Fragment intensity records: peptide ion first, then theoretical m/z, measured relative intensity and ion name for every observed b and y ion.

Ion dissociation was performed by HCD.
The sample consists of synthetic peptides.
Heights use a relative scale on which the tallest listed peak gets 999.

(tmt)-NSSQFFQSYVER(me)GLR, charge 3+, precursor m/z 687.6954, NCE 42
(175.119,609) (y1)
(258.174,260) (y4²⁺)
(288.203,50) (y2)
(322.696,10) (y5²⁺)
(344.213,200) (b1)
(345.224,200) (y3)
(372.230,20) (y6²⁺)
(431.245,210) (b2)
(453.761,30) (y7²⁺)
(497.277,40) (y8²⁺)
(515.341,40) (y4)
(518.277,430) (b3)
(561.307,30) (y9²⁺)
(634.841,30) (y10²⁺)
(644.384,30) (y5)
(646.336,999) (b4)
(708.375,30) (y11²⁺)
(743.452,20) (y6)
(772.404,20) (y12²⁺)
(793.404,529) (b5)
(815.920,40) (y13²⁺)
(859.436,80) (y14²⁺)
(887.442,20) (b13²⁺)
(906.516,10) (y7)
(940.473,120) (b6)
(943.984,60) (b14²⁺)
(993.548,30) (y8)
(1068.531,30) (b7)
(1121.606,20) (y9)
(1155.563,20) (b8)
(1268.675,10) (y10)

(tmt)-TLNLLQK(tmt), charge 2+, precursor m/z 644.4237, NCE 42
(331.218,839) (b1)
(376.276,689) (y1)
(444.302,420) (b2)
(504.334,619) (y2)
(558.345,999) (b3)
(617.418,410) (y3)
(671.429,589) (b4)
(730.502,150) (y4)
(784.513,300) (b5)
(844.545,170) (y5)
(912.572,120) (b6)
(957.629,120) (y6)

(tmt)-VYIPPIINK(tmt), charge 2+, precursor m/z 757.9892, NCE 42
(329.239,759) (b1)
(376.276,170) (y1)
(407.273,20) (y5²⁺)
(455.800,60) (y6²⁺)
(490.319,240) (y2)
(492.302,999) (b2)
(603.403,210) (y3)
(605.386,250) (b3)
(702.439,10) (b4)
(716.487,40) (y4)
(813.540,150) (y5)
(910.592,320) (y6)
(912.576,30) (b6)

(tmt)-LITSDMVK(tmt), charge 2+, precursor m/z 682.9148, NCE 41
(343.254,999) (b1)
(376.276,559) (y1)
(456.338,380) (b2)
(475.344,200) (y2)
(557.386,150) (b3)
(606.385,380) (y3)
(644.418,60) (b4)
(721.412,90) (y4)
(759.445,639) (b5)
(808.444,120) (y5)
(890.485,160) (b6)
(909.491,180) (y6)
(989.554,60) (b7)
(1022.575,100) (y7)

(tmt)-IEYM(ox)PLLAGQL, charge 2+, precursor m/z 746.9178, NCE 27
(260.160,232) (y2)
(317.182,203) (y3)
(343.254,58) (b1)
(388.219,232) (y4)
(472.297,29) (b2)
(501.303,116) (y5)
(635.360,72) (b3)
(711.440,116) (y7)
(782.396,999) (b4)
(992.532,565) (b6)
(1105.616,666) (b7)
(1176.654,492) (b8)
(1233.675,232) (b9)

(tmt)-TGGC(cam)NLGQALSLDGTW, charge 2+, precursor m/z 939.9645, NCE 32
(205.097,469) (y1)
(306.145,348) (y2)
(331.218,76) (b1)
(363.166,61) (y3)
(388.239,45) (b2)
(478.193,45) (y4)
(591.277,61) (y5)
(605.291,151) (b4)
(678.309,45) (y6)
(719.334,696) (b5)
(791.393,30) (y7)
(832.418,726) (b6)
(889.440,424) (b7)
(1017.498,878) (b8)
(1088.536,999) (b9)
(1201.620,666) (b10)
(1288.652,303) (b11)
(1401.736,76) (b12)
(1516.763,151) (b13)
(1573.784,30) (b14)

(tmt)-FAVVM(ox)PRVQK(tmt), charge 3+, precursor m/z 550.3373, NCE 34
(376.276,410) (y1)
(377.239,430) (b1)
(428.782,470) (y5²⁺)
(448.276,410) (b2)
(504.334,609) (y2)
(523.805,130) (b7²⁺)
(547.344,999) (b3)
(551.834,120) (y7²⁺)
(573.339,60) (b8²⁺)
(601.368,120) (y8²⁺)
(603.403,619) (y3)
(636.887,350) (y9²⁺)
(646.413,849) (b4)
(793.448,290) (b5)